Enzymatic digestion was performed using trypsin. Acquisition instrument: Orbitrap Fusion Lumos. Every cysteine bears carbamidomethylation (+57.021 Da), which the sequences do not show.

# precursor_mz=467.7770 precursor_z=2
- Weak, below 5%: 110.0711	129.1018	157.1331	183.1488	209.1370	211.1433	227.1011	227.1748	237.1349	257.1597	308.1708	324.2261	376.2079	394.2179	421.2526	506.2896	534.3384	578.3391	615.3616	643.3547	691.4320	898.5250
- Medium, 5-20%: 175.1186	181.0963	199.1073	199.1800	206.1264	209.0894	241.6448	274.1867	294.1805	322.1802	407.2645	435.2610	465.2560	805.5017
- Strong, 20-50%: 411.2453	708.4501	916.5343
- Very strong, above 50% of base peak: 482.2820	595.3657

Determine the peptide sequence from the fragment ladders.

Precursor record: m/z 467.7770 | charge 2+ | neutral mass 933.539 Da.

Reading from the C-terminal end, the y series starts at water plus a proton (19.018):
y1 175.1186: +156.1008 = R
y2 274.1867: +99.0681 = V
y3 411.2453: +137.0586 = H
y4 482.2820: +71.0367 = A
y5 595.3657: +113.0837 = L/I
y6 708.4501: +113.0844 = L/I
y7 805.5017: +97.0516 = P
The whole peptide (MH+) lies 129.05 above the last y ion, matching E

Peptide: EPLLAHVR | calculated mass: 933.540 Da. The ladders do not distinguish L from I.

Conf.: 0.99
Labelled peaks: 175.1186: y1; 274.1867: y2; 411.2453: y3; 482.2820: y4; 241.6448: y4++; 595.3657: y5; 708.4501: y6; 805.5017: y7; 227.1011: b2; 257.1597: y2-NH3; 394.2179: y3-NH3; 465.2560: y4-NH3; 578.3391: y5-NH3; 209.0894: b2-H2O; 435.2610: b4-H2O; 643.3547: b6-H2O; 199.1073: a2; 183.1488: PL-CO internal; 199.1800: LL-CO internal; 209.1370: HV-CO internal; 211.1433: PL internal; 227.1748: LL internal; 237.1349: HV internal; 308.1708: AHV internal; 324.2261: PLL internal; 421.2526: LAHV internal; 110.0711: imm(H)